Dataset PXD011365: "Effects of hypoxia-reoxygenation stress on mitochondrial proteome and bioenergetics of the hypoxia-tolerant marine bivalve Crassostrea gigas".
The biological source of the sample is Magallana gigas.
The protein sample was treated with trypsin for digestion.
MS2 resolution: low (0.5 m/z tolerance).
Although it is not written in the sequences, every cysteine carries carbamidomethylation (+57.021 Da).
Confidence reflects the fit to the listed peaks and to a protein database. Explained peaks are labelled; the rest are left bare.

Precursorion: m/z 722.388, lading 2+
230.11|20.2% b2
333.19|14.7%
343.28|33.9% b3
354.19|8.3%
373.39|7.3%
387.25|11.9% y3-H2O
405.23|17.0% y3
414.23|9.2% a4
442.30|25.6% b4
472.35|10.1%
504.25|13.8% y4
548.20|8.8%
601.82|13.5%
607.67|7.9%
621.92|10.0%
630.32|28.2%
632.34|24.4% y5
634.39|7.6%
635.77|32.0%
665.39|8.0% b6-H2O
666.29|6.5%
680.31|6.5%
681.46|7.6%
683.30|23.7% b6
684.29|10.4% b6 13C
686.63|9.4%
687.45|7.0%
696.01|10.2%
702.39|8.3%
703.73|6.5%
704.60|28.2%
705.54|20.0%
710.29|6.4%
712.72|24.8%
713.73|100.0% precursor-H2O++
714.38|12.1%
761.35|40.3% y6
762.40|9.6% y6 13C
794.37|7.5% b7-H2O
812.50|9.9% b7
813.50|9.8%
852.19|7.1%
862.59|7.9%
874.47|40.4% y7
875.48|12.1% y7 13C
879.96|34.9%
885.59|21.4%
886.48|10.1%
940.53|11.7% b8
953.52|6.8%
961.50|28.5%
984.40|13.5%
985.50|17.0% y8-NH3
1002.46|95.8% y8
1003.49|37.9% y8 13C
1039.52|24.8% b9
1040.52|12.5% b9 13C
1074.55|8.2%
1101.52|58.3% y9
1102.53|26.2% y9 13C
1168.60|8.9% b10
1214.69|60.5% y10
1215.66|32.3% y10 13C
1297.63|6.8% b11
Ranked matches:
1) TQLVQLEQVEEK, near certain
Mods: none | Elemental formula: C62H106N16O23 | Bond coverage: 10 of 11 | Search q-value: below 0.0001 | Protein: Complex III assembly factor LYRM7 (A0A8W8LBQ1) | Location: 71-82 | Taxon: Magallana gigas